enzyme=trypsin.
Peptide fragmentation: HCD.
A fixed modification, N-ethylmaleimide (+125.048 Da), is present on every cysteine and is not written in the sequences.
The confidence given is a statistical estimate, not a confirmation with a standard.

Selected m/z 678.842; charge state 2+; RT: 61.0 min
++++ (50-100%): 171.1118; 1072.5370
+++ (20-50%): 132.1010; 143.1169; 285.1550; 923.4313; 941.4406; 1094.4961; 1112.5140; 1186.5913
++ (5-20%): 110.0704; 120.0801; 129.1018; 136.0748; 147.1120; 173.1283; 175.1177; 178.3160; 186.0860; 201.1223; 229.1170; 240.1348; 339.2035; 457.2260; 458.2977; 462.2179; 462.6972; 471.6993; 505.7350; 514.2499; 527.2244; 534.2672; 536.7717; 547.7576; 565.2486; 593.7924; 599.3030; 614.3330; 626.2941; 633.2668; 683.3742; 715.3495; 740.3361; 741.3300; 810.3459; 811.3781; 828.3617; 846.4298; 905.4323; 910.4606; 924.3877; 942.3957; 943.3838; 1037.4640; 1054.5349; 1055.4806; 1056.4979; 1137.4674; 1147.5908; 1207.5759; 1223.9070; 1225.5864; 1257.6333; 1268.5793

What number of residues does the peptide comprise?
Its length is 12 residues.

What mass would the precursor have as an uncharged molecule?
1355.669 Da, found by subtracting 1.00728 from the m/z and multiplying the difference by 2.

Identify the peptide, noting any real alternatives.
VANPEYHVDSIL
How sure: 0.99

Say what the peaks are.
132.10 -> y1, 683.37 -> y6, 846.43 -> y7, 1072.54 -> y9, 536.77 -> y9++, 1186.59 -> y10, 593.79 -> y10++, 1257.63 -> y11, 171.11 -> b2, 285.16 -> b3, 811.38 -> b7, 1112.51 -> b10, 1225.59 -> b11, 1054.53 -> y9-H2O, 1094.50 -> b10-H2O, 547.76 -> b10-H2O++, 1207.58 -> b11-H2O, 143.12 -> a2, 173.13 -> internal SI-CO, 186.09 -> internal AN, 201.12 -> internal SI, 527.22 -> internal PEYH, 626.29 -> internal PEYHV, 110.07 -> imm H, 136.07 -> imm Y

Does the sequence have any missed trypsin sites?
None were missed.

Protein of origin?
BY PROTMAP: gi|342320437|gb|EGU12377.1| Transducin family protein/WD-40 repeat family protein [Rhodotorula glutinis ATCC 204091] (FGENESH: predicted gene_7.357, A0A0K3CLM5, Rhodotorula toruloides), residues 689 to 700 (shared; other genes: 3).